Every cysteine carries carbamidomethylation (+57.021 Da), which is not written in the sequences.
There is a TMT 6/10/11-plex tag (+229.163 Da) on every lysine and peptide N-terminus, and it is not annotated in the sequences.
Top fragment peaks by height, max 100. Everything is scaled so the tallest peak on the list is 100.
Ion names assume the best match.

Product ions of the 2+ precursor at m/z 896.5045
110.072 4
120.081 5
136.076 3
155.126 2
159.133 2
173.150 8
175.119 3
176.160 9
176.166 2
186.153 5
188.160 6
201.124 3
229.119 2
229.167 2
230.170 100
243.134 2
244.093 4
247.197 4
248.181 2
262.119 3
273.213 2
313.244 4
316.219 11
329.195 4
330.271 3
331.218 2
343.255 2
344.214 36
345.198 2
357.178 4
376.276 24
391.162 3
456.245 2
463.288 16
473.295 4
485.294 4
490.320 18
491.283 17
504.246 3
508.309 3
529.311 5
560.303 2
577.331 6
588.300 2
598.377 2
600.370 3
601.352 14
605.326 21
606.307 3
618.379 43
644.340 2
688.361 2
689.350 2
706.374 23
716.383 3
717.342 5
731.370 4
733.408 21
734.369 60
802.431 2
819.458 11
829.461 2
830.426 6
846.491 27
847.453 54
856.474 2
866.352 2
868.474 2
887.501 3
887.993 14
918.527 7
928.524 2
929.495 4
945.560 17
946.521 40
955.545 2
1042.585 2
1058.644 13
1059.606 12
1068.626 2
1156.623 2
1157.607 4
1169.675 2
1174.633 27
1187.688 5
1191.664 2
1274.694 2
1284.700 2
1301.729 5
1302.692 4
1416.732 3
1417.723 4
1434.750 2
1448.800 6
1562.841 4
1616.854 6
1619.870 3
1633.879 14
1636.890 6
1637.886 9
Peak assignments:
y1 +K	376.276
y2 +N	490.320
y3 +Q	618.379
y4 +D	733.408
y5 +L	846.491
y6 +V	945.560
y7 +L	1058.644
y8 +E	1187.688
y9 +N	1301.729
y10 +F	1448.800
b1 +N	344.214
b2 +F	491.283
b3 +N	605.326
b4 +E	734.369
b5 +L	847.453
b6 +V	946.521
b7 +L	1059.606
b8 +D	1174.633
b9 +Q	1302.692
b10 +N	1416.732
y2-NH3	473.295
y3-H2O	600.370
y3-NH3	601.352
y4-NH3	716.383
y5-NH3	829.461
y8-H2O	1169.675
b3-NH3	588.300
b4-NH3	717.342
b5-NH3	830.426
b6-NH3	929.495
b7-NH3	1042.585
b8-H2O	1156.623
b8-NH3	1157.607
a1	316.219
a2	463.288
a3	577.331
a4	706.374
a5	819.458
a6	918.527
a9	1274.694
p-H2O(2+)	887.501
p-NH3(2+)	887.993
internal LD-CO	201.124
internal LD	229.119
internal EL	243.134
internal NE	244.093
internal FN	262.119
internal NEL	357.178
internal FNE	391.162
internal NELV	456.245
internal FNEL	504.246
imm F	120.081
tag ion	230.170
b10 13C	1417.723
Potential peptides:
* NFNELVLDQNK | 0.99
Modifications: only the fixed ones
Elemental formula: C74[13C]8H132N18[15N]2O24
Theoretical neutral mass: 1790.9932 Da
Mass error: +0.7 ppm
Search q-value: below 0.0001
Order taken from the database: none

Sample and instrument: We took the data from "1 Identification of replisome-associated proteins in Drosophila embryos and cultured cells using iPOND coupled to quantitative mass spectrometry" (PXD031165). Sample from Drosophila melanogaster. Experimental condition: extract: iPOND streptavidin pull-down of EdU-labelled nascent chromatin; multiplexed conditions: EdU pulse and thymidine chase replicates. Proteolysis: trypsin. The experiment used HCD for fragmentation.